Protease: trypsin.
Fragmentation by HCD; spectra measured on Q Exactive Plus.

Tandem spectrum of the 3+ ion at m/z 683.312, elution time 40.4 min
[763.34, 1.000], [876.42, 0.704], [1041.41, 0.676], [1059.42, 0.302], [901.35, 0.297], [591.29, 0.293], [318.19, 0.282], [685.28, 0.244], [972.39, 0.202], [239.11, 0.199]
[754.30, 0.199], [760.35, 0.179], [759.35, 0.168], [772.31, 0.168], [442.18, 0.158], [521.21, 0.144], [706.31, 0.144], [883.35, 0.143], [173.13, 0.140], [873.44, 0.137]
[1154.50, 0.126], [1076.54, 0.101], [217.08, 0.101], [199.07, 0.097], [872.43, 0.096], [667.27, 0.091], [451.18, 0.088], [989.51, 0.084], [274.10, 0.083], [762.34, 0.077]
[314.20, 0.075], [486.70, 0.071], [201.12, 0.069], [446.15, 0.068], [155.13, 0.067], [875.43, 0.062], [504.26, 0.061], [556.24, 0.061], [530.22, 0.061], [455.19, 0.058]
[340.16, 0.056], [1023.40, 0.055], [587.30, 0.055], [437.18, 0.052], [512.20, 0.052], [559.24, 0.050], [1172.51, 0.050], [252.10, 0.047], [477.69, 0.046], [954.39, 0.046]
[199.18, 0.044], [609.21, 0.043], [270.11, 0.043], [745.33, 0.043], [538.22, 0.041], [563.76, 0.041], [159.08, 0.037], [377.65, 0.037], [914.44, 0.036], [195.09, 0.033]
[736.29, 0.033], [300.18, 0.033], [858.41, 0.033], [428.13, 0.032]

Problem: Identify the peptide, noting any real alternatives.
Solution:
1. THTDTESEASILGDSGEYK(+8) | confident, 99%

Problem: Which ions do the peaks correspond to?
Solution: {"155.13": "y1", "318.19": "y2", "504.26": "y4", "591.29": "y5", "706.31": "y6", "763.34": "y7", "876.42": "y8", "989.51": "y9", "1076.54": "y10", "239.11": "b2", "340.16": "b3", "455.19": "b4", "556.24": "b5", "685.28": "b6", "772.31": "b7", "901.35": "b8", "451.18": "b8++", "972.39": "b9", "486.70": "b9++", "1059.42": "b10", "530.22": "b10++", "1172.51": "b11", "300.18": "y2-H2O", "745.33": "y7-H2O", "858.41": "y8-H2O", "437.18": "b4-H2O", "538.22": "b5-H2O", "667.27": "b6-H2O", "754.30": "b7-H2O", "377.65": "b7-H2O++", "883.35": "b8-H2O", "442.18": "b8-H2O++", "954.39": "b9-H2O", "477.69": "b9-H2O++", "1041.41": "b10-H2O", "521.21": "b10-H2O++", "1154.50": "b11-H2O", "159.08": "int. AS", "173.13": "int. SI-CO", "199.07": "int. TD-H2O", "201.12": "int. SI", "217.08": "int. TD", "274.10": "int. SGE"}

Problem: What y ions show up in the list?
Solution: y1, y2, y4, y5, y6, y7, y8, y9 and y10.

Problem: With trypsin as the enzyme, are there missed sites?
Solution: The peptide contains none.

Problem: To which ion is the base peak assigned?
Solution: mz=763.34; ion=y7; description=the last 7 residues (GDSGEYK), charge 1+